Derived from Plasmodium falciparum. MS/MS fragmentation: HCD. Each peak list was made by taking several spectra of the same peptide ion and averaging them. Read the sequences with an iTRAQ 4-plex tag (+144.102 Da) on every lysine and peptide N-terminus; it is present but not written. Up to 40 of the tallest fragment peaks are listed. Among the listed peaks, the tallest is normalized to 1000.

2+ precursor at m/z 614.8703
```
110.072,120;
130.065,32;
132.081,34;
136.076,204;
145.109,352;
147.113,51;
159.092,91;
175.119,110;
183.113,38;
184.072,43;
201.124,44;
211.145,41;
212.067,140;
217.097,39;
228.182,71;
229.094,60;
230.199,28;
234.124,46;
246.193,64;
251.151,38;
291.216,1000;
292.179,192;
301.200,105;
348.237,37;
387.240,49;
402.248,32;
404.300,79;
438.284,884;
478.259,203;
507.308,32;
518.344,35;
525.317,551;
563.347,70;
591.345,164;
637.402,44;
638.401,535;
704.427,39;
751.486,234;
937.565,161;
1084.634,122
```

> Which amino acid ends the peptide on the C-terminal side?
Residue: lysine (K).

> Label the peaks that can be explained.
y1 +K 291.216, y2 +F 438.284, y3 +S 525.317, y4 +L 638.401, y5 +I 751.486, y6 +W 937.565, b1 +F 292.179, b2 +W 478.259, b3 +I 591.345, b4 +L 704.427, y3-H2O 507.308, a3 563.347, int. LS-H2O 183.113, int. LS 201.124, imm. W 159.092, cleaved tag 145.109

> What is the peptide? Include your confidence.
  FWILSFK, probability 0.99